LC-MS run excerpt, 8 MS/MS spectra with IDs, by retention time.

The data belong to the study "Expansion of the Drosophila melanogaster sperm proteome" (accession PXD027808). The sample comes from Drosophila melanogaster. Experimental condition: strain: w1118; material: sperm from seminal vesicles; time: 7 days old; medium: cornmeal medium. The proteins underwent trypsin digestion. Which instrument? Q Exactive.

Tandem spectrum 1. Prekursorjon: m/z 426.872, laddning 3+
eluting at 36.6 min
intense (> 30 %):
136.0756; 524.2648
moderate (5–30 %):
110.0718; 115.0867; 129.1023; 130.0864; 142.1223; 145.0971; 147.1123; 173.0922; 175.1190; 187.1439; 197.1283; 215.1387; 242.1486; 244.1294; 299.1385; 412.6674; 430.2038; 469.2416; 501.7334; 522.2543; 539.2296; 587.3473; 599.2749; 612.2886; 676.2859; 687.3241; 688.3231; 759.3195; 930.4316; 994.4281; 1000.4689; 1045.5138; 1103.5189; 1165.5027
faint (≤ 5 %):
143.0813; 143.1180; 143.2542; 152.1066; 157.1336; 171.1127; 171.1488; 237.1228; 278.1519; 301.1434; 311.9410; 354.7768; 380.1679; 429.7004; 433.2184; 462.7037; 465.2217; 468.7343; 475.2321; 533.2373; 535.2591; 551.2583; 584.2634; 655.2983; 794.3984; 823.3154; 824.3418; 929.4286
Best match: ITAAVM(ox)HM(ox)GGMK (probable, 90%); or ITAAVM(ox)HMGGM(ox)K (outside chance, 5%)
Interpreted peaks (first sequence):
immonium H: 110.0718
y1-H2O: 129.1023
y1-NH3: 130.0864
y1: 147.1123
a2: 187.1439
b2-H2O: 197.1283
b2: 215.1387
y2: 278.1519
y5-CH4SO: 475.2321
y5: 539.2296
y6-CH4SO: 612.2886
y6: 676.2859
y7-CH4SO: 759.3195
y7: 823.3154
y9-CH4SO: 929.4286
y10-CH4SO: 1000.4689
y11: 1165.5027

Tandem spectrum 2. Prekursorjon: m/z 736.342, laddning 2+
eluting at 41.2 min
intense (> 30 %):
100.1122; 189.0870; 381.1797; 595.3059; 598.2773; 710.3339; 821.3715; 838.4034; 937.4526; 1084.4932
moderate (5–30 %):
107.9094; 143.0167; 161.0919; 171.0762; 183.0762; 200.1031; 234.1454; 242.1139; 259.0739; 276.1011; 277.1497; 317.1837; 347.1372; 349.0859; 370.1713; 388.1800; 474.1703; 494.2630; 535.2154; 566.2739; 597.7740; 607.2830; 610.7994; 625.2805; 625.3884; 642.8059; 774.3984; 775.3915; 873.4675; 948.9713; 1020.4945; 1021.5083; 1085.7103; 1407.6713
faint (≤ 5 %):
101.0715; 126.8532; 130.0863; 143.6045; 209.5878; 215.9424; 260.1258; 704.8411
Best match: TSAQM(ox)VQDTIM(ox)SK (secure, 99%)
Interpreted peaks:
immonium Q: 101.0715
y1-NH3: 130.0863
a2: 161.0919
b2-H2O: 171.0762
b2: 189.0870
internal AQ: 200.1031
y2: 234.1454
b3-H2O: 242.1139
b3: 260.1258
internal QM(ox): 276.1011
internal AQM(ox): 347.1372
b4-H2O: 370.1713
y3: 381.1797
b4: 388.1800
y4: 494.2630
b5: 535.2154
y5: 595.3059
y10-H2O 2+: 597.7740
y10-NH3 2+: 598.2773
y6: 710.3339
y7-CH4SO: 774.3984
y7-NH3: 821.3715
y7: 838.4034
y8-CH4SO: 873.4675
y8: 937.4526
y9-CH4SO: 1020.4945
y9: 1084.4932

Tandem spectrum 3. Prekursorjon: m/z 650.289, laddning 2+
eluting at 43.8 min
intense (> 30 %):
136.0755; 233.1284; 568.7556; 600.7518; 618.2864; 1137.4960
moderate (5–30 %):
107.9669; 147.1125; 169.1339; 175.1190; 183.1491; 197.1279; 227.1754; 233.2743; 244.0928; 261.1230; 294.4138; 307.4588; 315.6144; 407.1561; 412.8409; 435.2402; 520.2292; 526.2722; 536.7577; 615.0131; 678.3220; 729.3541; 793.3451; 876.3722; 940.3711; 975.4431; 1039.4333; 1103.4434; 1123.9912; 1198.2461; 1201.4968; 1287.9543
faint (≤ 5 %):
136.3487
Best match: VPYM(ox)DQDLM(ox)R (secure, 99%)
Interpreted peaks:
immonium Y: 136.0755
a2: 169.1339
y1: 175.1190
b2: 197.1279
y3: 435.2402
y9-CH4SO 2+: 568.7556
y9 2+: 600.7518
precursor-CH4SO 2+: 618.2864
y5: 678.3220
y6-CH4SO: 729.3541
y6: 793.3451
y7: 940.3711
y8: 1103.4434

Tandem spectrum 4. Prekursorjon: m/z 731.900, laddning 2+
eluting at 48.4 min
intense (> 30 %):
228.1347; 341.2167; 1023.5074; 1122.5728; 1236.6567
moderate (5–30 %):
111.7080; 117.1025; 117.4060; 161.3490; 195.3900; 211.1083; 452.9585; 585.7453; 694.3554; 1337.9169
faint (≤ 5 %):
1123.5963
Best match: VQLVETVTGNM(ox)KK (probable, 90%)
Interpreted peaks:
b2-NH3: 211.1083
b2: 228.1347
b3: 341.2167
y6: 694.3554
y9: 1023.5074
y10: 1122.5728

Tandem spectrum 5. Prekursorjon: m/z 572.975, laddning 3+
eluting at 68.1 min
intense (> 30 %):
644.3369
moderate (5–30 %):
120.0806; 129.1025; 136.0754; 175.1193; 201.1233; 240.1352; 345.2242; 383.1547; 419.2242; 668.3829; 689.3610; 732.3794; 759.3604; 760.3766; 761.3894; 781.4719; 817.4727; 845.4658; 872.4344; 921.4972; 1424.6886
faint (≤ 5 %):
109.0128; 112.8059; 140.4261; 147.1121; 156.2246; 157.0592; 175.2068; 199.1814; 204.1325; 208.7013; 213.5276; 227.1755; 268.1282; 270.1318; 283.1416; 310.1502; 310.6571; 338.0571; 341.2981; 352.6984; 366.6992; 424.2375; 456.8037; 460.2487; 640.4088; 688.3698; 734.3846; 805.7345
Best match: AM(ox)RFPLLIDPQSQGK (secure, 99%)
Interpreted peaks:
immonium F: 120.0806
y1-H2O: 129.1025
y1: 147.1121
internal LL-CO: 199.1814
y2: 204.1325
internal LL: 227.1755
b5 2+: 310.1502
b6 2+: 366.6992
y4: 419.2242
y6: 644.3369
b6-CH4SO: 668.3829
b6: 732.3794
y7: 759.3604
b7-CH4SO: 781.4719
a7: 817.4727
b7: 845.4658
y8: 872.4344

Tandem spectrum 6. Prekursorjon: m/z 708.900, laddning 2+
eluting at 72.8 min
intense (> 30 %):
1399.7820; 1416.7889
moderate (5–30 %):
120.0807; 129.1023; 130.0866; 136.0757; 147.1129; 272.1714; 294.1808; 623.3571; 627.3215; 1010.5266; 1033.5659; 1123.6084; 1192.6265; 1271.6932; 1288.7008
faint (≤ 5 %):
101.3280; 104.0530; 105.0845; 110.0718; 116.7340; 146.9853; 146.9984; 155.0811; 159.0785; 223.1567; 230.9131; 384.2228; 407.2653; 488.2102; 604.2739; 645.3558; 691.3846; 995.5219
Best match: KPGTPEVGLMIFK (probable, 90%)
Interpreted peaks:
immonium M: 104.0530
immonium F: 120.0807
y1-H2O: 129.1023
y1-NH3: 130.0866
y1: 147.1129
y2: 294.1808
b4: 384.2228
y3: 407.2653
b12-NH3 2+: 627.3215
b7-H2O: 691.3846
b10: 1010.5266
y9: 1033.5659
b11: 1123.6084
y12-NH3: 1271.6932
y12: 1288.7008
precursor: 1416.7889

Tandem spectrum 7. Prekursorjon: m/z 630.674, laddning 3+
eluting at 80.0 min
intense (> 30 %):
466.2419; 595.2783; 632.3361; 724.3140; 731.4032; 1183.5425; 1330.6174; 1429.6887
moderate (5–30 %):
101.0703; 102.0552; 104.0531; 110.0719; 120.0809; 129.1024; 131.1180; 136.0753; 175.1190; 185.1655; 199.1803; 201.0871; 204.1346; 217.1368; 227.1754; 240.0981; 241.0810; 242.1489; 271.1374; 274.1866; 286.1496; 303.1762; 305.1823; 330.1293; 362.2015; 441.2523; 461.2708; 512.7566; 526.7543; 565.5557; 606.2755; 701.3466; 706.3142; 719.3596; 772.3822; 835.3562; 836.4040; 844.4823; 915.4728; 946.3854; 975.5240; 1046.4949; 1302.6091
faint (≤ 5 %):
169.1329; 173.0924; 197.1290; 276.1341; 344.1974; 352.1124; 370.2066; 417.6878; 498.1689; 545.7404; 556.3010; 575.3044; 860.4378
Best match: LLAEEYPVMLVGNVGTGK (secure, 99%)
Interpreted peaks:
immonium E: 102.0552
immonium M: 104.0531
y1-H2O: 129.1024
immonium Y: 136.0753
internal PV-CO: 169.1329
y4-NH3 2+: 173.0924
internal PV: 197.1290
a2: 199.1803
internal AE: 201.0871
y2: 204.1346
b2: 227.1754
internal VGN: 271.1374
y3: 305.1823
internal AEE: 330.1293
y4-H2O: 344.1974
y4: 362.2015
internal PVML: 441.2523
y5: 461.2708
b5: 556.3010
y6: 575.3044
y7: 632.3361
b6-H2O: 701.3466
b6: 719.3596
y8: 731.4032
y9: 844.4823
b8: 915.4728
y10: 975.5240
Probable co-eluting peptide: LQQFFNHHMFVLEQEEYQR, charge 4, m/z 631.55; its peaks: y1 175.1190, b2 242.1489, y2 303.1762, b3 370.2066, y3 466.2419, y4 595.2783, b9 1183.5425, b10 1330.6174, b11 1429.6887

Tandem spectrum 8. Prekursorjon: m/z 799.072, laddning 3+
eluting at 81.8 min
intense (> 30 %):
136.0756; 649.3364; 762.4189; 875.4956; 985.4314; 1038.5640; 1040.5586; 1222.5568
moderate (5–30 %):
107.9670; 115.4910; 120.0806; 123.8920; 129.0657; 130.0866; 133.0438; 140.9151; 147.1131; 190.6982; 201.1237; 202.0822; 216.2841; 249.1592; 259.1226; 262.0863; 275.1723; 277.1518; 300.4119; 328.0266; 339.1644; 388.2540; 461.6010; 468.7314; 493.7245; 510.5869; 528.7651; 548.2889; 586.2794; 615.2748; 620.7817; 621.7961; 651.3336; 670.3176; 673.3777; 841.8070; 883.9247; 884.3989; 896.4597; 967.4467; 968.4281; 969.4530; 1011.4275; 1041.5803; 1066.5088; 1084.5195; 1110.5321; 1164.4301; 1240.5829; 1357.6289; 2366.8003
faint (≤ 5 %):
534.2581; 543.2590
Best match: NSNERPWTVSSVYILTC(cam)LQK (secure, 99%)
Interpreted peaks:
y1-NH3: 130.0866
immonium C(cam): 133.0438
immonium Y: 136.0756
y1: 147.1131
internal TV: 201.1237
b2: 202.0822
internal TC(cam): 262.0863
y2: 275.1723
y3: 388.2540
b9-NH3 2+: 534.2581
y4: 548.2889
b10 2+: 586.2794
b11-H2O 2+: 620.7817
y5: 649.3364
b12-H2O 2+: 670.3176
y6: 762.4189
y7: 875.4956
b7: 884.3989
b8-H2O: 967.4467
b8-NH3: 968.4281
y8: 1038.5640
y17 2+: 1040.5586
b9-H2O: 1066.5088
b9: 1084.5195
b11-H2O: 1240.5829
b12: 1357.6289